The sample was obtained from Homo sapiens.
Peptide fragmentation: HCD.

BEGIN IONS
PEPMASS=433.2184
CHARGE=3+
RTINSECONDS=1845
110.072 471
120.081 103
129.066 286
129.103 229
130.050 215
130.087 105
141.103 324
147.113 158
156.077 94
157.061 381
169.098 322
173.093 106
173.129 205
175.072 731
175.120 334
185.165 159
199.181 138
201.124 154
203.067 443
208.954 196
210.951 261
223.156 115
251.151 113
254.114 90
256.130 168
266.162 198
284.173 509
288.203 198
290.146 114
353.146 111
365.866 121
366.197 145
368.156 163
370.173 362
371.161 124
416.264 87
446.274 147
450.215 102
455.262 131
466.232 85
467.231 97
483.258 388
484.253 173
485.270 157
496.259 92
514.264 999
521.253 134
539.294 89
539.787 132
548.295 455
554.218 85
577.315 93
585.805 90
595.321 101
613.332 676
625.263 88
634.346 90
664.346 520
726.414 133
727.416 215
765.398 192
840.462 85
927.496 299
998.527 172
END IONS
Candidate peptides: {"N[+0.9840]SPASNIVTEHK": "99%"}
PTMs: deamidation on N1 | Molecular formula: C54H88N16O21 | Calculated monoisotopic mass: 1296.6310 Da | Matched intensity: 62% | Backbone bonds with an ion: 9 of 11 | Measured neutral mass: 1296.633 Da
Fragment ions: {"110.072": "imm H", "129.103": "y1-H2O+", "130.087": "y1-NH3+", "141.103": "PA-CO internal", "147.113": "y1+", "169.098": "PA internal", "173.129": "VT-CO internal", "175.072": "a2+", "201.124": "VT internal", "203.067": "b2+", "256.130": "SPA internal", "266.162": "y2-H2O+", "284.173": "y2+", "353.146": "b4-H2O+", "365.866": "y10+++", "366.197": "y10+++ isotope", "368.156": "TEH internal", "370.173": "PASN internal", "371.161": "b4+", "483.258": "PASNI internal", "514.264": "y4+", "539.294": "y10-H2O++", "539.787": "y10-NH3++", "548.295": "y10++", "554.218": "b6-H2O+", "595.321": "y5-H2O+", "613.332": "y5+", "726.414": "y6+", "840.462": "y7+", "927.496": "y8+", "998.527": "y9+"}